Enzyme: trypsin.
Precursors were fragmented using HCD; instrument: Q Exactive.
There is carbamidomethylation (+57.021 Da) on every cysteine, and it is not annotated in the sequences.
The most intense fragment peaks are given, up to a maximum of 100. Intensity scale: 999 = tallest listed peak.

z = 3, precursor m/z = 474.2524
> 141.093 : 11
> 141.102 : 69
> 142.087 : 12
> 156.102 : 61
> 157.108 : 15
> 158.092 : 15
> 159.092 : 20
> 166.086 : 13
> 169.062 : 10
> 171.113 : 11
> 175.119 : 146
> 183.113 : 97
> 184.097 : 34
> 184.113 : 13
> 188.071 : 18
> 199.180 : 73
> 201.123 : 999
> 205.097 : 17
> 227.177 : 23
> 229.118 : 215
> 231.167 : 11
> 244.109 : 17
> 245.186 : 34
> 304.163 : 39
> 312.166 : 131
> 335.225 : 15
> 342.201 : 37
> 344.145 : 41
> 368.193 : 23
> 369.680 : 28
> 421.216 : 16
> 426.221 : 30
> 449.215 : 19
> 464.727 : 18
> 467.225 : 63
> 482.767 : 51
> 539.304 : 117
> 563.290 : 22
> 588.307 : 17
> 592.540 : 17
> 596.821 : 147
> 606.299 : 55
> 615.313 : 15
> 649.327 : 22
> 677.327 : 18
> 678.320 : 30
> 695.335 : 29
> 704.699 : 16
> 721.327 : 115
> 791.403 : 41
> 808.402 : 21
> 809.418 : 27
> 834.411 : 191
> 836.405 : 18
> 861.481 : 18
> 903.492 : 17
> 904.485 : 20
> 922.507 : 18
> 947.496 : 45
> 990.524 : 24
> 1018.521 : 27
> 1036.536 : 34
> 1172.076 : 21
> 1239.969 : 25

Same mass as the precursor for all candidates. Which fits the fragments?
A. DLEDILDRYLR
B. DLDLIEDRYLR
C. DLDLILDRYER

The peptide is DLDLILDRYER (C). Matching b and y ions: 3 for A, 7 for B and 11 for C.

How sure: 99%
Fragment annotation: {"y1 +R": 175.12, "y2 +E": 304.16, "y3 +Y": 467.23, "y4 2+ +R": 312.17, "y5 2+ +D": 369.68, "y6 2+ +L": 426.22, "y7 2+ +I": 482.77, "y8 2+ +L": 539.30, "y9 2+ +D": 596.82, "b2 +DL": 229.12, "b3 +D": 344.15, "y1-H2O": 157.11, "y1-NH3": 158.09, "y3-H2O": 449.22, "y4-NH3": 606.30, "y5-NH3": 721.33, "y6-NH3": 834.41, "y7-NH3": 947.50, "y9-NH3 2+": 588.31, "b10-NH3 2+": 615.31, "a2": 201.12, "LI-CO internal": 199.18, "LI internal": 227.18, "LDL internal": 342.20}